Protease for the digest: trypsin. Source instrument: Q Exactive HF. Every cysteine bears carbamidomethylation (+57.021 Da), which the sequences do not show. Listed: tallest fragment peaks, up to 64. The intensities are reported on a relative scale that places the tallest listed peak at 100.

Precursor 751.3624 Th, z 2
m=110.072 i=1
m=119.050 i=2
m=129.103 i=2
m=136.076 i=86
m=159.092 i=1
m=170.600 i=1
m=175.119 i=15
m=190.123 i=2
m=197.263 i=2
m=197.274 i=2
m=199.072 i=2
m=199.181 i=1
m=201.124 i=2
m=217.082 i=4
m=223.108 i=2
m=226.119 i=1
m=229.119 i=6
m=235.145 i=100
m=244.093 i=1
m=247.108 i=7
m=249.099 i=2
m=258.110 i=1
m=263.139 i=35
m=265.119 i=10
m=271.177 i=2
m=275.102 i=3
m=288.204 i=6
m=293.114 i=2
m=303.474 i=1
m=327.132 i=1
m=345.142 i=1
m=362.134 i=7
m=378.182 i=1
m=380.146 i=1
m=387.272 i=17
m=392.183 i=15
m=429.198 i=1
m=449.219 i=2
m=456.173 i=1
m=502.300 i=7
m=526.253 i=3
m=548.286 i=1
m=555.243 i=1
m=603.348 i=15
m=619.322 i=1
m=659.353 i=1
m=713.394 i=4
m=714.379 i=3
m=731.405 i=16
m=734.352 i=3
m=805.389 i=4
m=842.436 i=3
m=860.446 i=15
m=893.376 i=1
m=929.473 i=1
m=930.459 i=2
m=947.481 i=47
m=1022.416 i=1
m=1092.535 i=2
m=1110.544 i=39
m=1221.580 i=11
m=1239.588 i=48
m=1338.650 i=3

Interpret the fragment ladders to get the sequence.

The precursor has m/z 751.3624 and charge 2+, which gives a neutral mass of 1500.710 Da.

We read the y series from the C-terminus, starting from water plus a proton (19.018):
y1 175.119: +156.101 = R
y2 288.204: +113.085 = L/I
y3 387.272: +99.068 = V
y4 502.300: +115.028 = D
y5 603.348: +101.048 = T
y6 731.405: +128.057 = Q
y7 860.446: +129.041 = E
y8 947.481: +87.035 = S
y9 1110.544: +163.063 = Y
y10 1239.588: +129.044 = E
y11 1338.650: +99.062 = V
MH+ minus the last y ion: 163.07 = Y

With a proton (1.007) as the starting point, the b ladder from the N-terminus reads:
b2 263.139: +262.132 = a gap that could be V + Y
b3 392.183: +129.044 = E
b4 555.243: +163.060 = Y

The peptide comes out as YVEYSEQTDVLR, calculated mass 1500.710 Da. These steps cannot tell L from I.

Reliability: 99%
Peaks accounted for: [(175.119, "y1"), (288.204, "y2"), (387.272, "y3"), (502.300, "y4"), (603.348, "y5"), (731.405, "y6"), (860.446, "y7"), (947.481, "y8"), (1110.544, "y9"), (1239.588, "y10"), (1338.650, "y11"), (263.139, "b2"), (392.183, "b3"), (555.243, "b4"), (271.177, "y2-NH3"), (713.394, "y6-H2O"), (714.379, "y6-NH3"), (842.436, "y7-H2O"), (929.473, "y8-H2O"), (930.459, "y8-NH3"), (1092.535, "y9-H2O"), (1221.580, "y10-H2O"), (235.145, "a2"), (199.072, "internal SE-H2O"), (201.124, "internal VE-CO"), (217.082, "internal SE"), (229.119, "internal VE"), (258.110, "internal EQ"), (265.119, "internal EY-CO"), (275.102, "internal EY-H2O"), (293.114, "internal EY"), (327.132, "internal SEQ-H2O"), (345.142, "internal SEQ"), (362.134, "internal EYS-H2O"), (380.146, "internal EYS"), (136.076, "immonium Y")]